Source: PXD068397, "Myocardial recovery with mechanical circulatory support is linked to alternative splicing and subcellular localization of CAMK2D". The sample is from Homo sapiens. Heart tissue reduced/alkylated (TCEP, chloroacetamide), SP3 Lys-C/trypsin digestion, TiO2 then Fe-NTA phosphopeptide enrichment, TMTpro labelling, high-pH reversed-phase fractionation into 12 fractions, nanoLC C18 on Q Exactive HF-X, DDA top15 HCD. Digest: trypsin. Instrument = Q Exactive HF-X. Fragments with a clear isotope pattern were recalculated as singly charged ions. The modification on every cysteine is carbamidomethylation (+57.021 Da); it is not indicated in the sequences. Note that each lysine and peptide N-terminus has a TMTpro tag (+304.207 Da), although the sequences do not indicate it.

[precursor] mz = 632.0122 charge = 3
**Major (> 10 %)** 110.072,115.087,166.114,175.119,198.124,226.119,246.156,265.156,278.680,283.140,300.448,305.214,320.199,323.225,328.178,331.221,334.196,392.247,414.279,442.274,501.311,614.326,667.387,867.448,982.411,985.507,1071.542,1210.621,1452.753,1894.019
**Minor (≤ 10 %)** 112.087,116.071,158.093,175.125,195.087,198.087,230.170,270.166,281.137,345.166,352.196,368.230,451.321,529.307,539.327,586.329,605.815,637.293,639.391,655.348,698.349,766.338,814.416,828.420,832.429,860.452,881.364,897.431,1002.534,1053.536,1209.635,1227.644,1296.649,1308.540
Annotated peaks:
ion	m/z
b1	442.274
y1	175.119
Imm-H	110.072
y2++	166.114
y11++	614.326
internal PQ	226.119
b3	667.387
a1	414.279
y13	1452.753
y2	331.221
prec	1894.019
b3++	334.196
tag ion	305.214
internal PQ-CO	198.124
internal PQG	283.140
y11-NH3	1210.621
y9-NH3	985.507
y11-H2O	1209.635
Imm-R-NH3	112.087
y11-NH3++	605.815
y1-NH3	158.093
y9	1002.534
y6++	352.196
b13++	860.452
y11	1227.644
a3	639.391
b2	539.327
b2++	270.166
y7	832.429
y7-H2O	814.416
Call: HPQPQGLEVTGDRR
Confidence: 99%
Also possible: nothing close
Chemical formula: C74[13C]7H133N25[15N]2O25
Intensity explained: 62%
Cleavages seen: 8 of 13
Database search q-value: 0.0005
Protein: Thrombospondin type-1 domain-containing protein 4 (THSD4, Q6ZMP0)
Protein positions: 142-155